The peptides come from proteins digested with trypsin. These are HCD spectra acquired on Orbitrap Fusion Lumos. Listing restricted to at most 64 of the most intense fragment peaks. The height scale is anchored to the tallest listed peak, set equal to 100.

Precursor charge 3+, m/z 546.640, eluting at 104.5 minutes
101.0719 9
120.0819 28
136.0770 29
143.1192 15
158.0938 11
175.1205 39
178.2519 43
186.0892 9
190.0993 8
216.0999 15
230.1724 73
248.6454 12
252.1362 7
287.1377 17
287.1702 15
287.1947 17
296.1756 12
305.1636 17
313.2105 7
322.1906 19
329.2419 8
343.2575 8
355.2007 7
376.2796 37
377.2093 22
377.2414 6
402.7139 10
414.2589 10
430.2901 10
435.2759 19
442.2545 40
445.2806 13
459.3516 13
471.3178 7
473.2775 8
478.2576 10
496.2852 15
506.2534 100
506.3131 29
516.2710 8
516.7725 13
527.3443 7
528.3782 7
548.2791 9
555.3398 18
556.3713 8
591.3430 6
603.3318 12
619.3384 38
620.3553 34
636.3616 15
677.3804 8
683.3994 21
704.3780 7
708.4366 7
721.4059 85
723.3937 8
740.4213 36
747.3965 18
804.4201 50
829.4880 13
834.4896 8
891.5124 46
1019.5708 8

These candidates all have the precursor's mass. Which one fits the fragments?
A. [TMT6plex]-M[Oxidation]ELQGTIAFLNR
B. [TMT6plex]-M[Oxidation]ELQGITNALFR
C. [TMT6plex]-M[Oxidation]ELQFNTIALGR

[TMT6plex]-M[Oxidation]ELQGITNALFR, candidate B. Count the b and y ions that match: 10 for A, 14 for B and 7 for C.

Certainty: high, 99%
Assignments:
101.0719 immonium Q
120.0819 immonium F
158.0938 y1-NH3
175.1205 y1
186.0892 internal QG
216.0999 internal TN
230.1724 intact tag
287.1377 internal TNA
305.1636 y2-NH3
322.1906 y2
377.2093 b1
435.2759 y3
442.2545 b2-CH4SO
478.2576 a2
506.2534 b2
506.3131 y4
555.3398 b3-CH4SO
591.3430 a3
603.3318 y5-NH3
619.3384 b3
620.3553 y5
683.3994 b4-CH4SO
704.3780 y6-NH3
721.4059 y6
740.4213 b5-CH4SO
747.3965 b4
804.4201 b5
834.4896 y7
891.5124 y8
1019.5708 y9